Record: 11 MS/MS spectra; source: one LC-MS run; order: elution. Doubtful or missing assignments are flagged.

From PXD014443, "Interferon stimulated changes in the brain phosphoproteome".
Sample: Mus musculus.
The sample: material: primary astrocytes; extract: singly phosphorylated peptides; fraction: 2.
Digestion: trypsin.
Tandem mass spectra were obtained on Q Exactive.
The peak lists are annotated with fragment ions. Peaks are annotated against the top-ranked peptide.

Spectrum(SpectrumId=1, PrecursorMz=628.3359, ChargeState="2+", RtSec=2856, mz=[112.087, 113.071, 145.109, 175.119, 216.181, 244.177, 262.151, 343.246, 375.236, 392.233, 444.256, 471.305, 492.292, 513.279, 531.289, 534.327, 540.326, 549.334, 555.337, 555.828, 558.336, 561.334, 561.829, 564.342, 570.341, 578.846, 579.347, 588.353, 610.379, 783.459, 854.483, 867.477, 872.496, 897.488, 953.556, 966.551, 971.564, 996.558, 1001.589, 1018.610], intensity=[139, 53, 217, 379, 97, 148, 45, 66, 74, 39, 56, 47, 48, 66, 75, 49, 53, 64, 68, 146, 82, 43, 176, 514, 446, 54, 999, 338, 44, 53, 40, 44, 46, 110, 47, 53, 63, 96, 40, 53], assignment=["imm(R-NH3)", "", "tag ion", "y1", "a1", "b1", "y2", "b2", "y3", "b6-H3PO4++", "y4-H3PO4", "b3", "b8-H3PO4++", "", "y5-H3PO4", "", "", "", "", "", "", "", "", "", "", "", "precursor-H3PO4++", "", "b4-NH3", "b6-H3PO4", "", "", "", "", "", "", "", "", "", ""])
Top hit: [+144.1021]-VVQRSS[+79.9663]LSR (0.90); or [+144.1021]-VVQRS[+79.9663]SLSR (0.05)
The doubt is over which residue is modified.
Bonds covered: 6 of 8
Precursor neutral mass: 1254.657 Da

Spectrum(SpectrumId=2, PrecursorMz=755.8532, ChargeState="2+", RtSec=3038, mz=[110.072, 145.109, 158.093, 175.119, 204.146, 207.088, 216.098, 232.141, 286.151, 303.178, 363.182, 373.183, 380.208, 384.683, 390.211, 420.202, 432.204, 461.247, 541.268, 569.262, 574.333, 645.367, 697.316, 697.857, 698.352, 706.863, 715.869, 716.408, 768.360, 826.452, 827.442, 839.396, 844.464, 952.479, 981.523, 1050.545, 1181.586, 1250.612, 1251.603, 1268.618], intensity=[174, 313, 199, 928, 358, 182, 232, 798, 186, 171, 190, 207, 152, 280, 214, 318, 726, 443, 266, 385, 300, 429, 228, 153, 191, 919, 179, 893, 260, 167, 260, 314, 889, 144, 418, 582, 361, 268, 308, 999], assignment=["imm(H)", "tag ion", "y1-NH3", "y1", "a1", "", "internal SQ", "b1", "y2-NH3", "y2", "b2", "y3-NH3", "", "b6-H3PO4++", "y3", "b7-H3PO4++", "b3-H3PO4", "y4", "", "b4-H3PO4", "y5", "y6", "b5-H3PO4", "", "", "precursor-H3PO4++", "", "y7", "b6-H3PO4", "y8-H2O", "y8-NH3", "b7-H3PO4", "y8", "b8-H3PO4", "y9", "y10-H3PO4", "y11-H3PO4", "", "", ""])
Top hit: [+144.1021]-SMS[+79.9663]HQAAIASQR (0.99)
Bonds covered: 11 of 11
Precursor neutral mass: 1509.692 Da

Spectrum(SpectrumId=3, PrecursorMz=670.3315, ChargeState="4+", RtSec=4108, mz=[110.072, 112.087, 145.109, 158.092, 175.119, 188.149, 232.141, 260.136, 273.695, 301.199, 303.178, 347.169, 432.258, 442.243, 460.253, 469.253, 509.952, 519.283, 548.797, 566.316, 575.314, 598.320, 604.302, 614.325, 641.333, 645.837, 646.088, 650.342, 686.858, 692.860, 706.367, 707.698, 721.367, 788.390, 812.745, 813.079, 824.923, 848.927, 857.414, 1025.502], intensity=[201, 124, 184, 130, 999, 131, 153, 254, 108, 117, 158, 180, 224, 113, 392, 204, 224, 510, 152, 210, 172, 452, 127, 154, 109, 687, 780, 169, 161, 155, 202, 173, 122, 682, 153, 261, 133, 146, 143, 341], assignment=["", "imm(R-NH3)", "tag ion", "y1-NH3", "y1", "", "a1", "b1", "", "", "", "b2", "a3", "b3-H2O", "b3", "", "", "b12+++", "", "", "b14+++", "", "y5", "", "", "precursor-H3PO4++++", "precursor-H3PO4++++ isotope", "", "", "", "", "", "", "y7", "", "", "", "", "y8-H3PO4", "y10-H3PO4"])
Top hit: [+144.1021]-DSLPSGPREEAK[+144.1021]PAS[+79.9663]PSSVQDR (0.90)
Bonds covered: 8 of 21
Precursor neutral mass: 2677.297 Da

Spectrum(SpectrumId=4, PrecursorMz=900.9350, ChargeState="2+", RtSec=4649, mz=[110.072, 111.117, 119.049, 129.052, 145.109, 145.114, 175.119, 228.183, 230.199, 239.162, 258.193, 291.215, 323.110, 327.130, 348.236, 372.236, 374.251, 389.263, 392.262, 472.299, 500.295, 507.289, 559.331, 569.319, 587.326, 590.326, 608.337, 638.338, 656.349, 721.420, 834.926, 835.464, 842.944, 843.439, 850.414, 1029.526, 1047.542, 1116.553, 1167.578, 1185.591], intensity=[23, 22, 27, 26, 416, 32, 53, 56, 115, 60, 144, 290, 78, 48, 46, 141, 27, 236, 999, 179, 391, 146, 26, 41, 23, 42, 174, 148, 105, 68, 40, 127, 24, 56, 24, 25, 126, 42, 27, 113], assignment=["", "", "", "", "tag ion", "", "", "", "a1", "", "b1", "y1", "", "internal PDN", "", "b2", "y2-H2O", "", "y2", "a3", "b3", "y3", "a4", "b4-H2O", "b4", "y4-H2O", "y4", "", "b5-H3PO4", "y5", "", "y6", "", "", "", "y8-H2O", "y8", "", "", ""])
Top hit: [+144.1021]-LNQSS[+79.9663]PDNLTDTK[+144.1021] (0.99)
Bonds covered: 11 of 12
Precursor neutral mass: 1799.855 Da

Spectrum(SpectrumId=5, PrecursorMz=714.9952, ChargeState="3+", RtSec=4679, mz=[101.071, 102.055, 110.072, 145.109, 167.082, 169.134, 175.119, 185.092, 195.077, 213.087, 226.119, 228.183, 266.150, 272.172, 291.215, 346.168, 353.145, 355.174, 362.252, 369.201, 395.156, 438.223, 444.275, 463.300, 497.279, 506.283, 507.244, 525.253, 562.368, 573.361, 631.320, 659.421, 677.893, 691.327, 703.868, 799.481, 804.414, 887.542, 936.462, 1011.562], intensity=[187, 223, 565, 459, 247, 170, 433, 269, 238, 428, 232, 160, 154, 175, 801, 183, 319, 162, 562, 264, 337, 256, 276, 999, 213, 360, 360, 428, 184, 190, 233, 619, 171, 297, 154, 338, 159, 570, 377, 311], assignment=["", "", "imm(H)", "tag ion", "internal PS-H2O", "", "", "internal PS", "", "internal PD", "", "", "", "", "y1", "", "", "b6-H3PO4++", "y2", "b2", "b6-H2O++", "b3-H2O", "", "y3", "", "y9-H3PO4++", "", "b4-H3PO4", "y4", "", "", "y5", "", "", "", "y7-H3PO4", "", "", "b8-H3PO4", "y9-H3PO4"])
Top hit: [+144.1021]-SHSS[+79.9663]PSLNPDAS[+79.9663]PVTAK[+144.1021] (0.50); or [+144.1021]-SHS[+79.9663]SPSLNPDAS[+79.9663]PVTAK[+144.1021] (0.40); or [+144.1021]-SHSSPS[+79.9663]LNPDAS[+79.9663]PVTAK[+144.1021] (0.10)
The doubt is over which residue is modified.
Precursor neutral mass: 2141.964 Da

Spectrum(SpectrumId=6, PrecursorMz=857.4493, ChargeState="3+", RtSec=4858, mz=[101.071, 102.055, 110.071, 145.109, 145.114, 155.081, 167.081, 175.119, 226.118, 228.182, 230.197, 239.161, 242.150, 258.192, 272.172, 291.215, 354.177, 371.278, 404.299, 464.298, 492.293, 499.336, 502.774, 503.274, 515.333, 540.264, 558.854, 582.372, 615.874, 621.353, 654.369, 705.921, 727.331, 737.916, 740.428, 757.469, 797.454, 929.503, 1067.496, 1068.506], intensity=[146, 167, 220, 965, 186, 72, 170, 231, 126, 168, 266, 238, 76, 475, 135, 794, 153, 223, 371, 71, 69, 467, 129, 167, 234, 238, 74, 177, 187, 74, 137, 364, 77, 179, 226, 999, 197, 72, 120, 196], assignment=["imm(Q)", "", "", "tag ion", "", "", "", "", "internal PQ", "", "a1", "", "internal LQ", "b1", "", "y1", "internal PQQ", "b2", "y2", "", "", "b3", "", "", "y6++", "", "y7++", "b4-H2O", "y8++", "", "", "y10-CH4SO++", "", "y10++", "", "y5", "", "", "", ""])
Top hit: [+144.1021]-LLQTTNNS[+79.9663]PM[+15.9949]NSK[+144.1021]PQQIK[+144.1021] (0.75); or [+144.1021]-LLQT[+79.9663]TNNSPM[+15.9949]NSK[+144.1021]PQQIK[+144.1021] (0.15); or [+144.1021]-LLQTT[+79.9663]NNSPM[+15.9949]NSK[+144.1021]PQQIK[+144.1021] (0.10)
The doubt is over which residue is modified.
Precursor neutral mass: 2569.326 Da

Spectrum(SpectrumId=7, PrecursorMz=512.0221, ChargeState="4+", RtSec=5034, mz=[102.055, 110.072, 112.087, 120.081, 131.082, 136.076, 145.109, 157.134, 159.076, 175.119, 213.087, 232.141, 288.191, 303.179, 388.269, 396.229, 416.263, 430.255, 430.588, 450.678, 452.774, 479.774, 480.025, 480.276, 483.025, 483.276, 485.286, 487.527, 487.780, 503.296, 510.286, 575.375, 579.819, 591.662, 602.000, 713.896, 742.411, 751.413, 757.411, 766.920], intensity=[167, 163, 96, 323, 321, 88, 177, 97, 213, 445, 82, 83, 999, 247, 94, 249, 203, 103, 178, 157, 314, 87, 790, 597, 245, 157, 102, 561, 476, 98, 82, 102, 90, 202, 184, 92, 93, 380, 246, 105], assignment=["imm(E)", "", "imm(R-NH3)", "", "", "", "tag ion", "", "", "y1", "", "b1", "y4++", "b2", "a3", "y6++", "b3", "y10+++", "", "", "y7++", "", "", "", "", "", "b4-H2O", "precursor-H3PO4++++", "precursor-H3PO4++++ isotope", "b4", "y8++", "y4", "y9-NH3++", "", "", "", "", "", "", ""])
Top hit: [+144.1021]-SALSSS[+79.9663]LRDLSEAGK[+144.1021]R (0.45); or [+144.1021]-SALSS[+79.9663]SLRDLSEAGK[+144.1021]R (0.45); or [+144.1021]-SALS[+79.9663]SSLRDLSEAGK[+144.1021]R (0.05)
The doubt is over which residue is modified.
Precursor neutral mass: 2044.059 Da

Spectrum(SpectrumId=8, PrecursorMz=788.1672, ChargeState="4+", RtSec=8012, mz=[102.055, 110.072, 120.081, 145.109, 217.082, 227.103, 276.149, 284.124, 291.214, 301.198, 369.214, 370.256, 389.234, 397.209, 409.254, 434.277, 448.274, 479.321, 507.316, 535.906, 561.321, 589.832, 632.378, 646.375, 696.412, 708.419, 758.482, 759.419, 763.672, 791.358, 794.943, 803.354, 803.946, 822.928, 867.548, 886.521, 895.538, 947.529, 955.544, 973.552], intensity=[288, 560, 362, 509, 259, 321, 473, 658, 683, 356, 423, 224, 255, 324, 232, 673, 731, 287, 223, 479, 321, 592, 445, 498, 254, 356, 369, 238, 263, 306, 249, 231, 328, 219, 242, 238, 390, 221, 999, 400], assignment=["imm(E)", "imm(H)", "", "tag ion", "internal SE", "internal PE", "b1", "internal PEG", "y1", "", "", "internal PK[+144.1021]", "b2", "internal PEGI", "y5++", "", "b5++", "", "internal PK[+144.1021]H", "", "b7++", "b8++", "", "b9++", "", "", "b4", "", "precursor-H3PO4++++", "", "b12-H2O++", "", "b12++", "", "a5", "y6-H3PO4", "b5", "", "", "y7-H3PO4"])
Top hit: [+144.1021]-MLPK[+144.1021]HPEGIVSEVEMLSS[+79.9663]QERIK[+144.1021] (0.95)
Bonds covered: 10 of 22
Precursor neutral mass: 3148.640 Da

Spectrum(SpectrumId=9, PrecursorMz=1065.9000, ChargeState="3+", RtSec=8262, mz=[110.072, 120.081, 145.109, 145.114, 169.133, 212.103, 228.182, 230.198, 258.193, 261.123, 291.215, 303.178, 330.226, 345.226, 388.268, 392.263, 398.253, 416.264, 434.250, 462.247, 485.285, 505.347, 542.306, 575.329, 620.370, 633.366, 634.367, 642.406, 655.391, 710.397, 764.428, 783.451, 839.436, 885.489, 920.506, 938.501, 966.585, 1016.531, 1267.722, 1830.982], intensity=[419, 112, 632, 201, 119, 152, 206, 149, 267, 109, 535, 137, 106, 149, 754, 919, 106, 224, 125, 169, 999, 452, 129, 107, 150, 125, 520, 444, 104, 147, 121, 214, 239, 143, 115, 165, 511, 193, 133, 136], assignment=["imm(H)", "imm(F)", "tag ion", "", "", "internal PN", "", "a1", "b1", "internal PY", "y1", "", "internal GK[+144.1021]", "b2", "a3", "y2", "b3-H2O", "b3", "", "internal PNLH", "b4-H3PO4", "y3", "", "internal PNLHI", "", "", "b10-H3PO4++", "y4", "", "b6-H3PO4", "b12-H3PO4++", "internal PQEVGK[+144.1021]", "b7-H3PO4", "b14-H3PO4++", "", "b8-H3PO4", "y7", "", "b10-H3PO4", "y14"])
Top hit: [+144.1021]-LSAS[+79.9663]PQEVGK[+144.1021]PYLESFQPNLHITK[+144.1021] (0.99)
Bonds covered: 9 of 23
Precursor neutral mass: 3194.678 Da

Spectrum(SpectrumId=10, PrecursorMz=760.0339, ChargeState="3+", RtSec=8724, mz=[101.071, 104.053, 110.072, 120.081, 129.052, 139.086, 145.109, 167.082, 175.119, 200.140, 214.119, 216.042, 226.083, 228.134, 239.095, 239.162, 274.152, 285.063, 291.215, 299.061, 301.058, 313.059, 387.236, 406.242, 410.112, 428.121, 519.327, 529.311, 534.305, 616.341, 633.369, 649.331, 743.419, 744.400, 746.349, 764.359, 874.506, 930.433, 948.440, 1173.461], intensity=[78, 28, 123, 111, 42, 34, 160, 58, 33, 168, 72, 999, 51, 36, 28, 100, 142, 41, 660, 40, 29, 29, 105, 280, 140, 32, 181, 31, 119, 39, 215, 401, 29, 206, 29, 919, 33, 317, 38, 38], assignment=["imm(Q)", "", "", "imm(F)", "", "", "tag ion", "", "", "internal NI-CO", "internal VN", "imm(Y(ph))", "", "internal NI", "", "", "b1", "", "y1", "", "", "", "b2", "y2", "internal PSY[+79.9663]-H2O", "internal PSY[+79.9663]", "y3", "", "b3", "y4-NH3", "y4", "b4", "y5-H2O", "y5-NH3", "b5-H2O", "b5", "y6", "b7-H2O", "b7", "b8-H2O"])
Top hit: [+144.1021]-ELFDDPSY[+79.9663]VNIQNLDK[+144.1021] (0.80); or [+144.1021]-ELFDDPS[+79.9663]YVNIQNLDK[+144.1021] (0.15)
The doubt is over which residue is modified.
Precursor neutral mass: 2277.080 Da

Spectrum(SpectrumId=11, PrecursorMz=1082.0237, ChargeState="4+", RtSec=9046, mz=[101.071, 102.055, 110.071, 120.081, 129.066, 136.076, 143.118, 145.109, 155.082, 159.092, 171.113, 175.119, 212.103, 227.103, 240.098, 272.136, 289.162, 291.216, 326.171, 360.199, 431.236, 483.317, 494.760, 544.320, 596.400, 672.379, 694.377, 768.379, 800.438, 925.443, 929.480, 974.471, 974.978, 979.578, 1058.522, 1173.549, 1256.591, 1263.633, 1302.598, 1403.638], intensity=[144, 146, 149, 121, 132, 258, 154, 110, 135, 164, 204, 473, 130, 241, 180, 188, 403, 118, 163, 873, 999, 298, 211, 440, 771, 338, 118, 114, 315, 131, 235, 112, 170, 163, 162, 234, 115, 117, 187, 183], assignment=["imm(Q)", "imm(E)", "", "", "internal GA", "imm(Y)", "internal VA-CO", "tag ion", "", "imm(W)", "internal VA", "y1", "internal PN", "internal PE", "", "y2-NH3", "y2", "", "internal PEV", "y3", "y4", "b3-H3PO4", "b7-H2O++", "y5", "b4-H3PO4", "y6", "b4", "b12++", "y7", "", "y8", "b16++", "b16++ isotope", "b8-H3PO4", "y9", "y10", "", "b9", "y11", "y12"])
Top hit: [+144.1021]-RLS[+79.9663]LPNTAWGSQSPEVASYGGGAAVGLATEDEEQQLAANR (0.90)
Bonds covered: 16 of 39
Precursor neutral mass: 4324.066 Da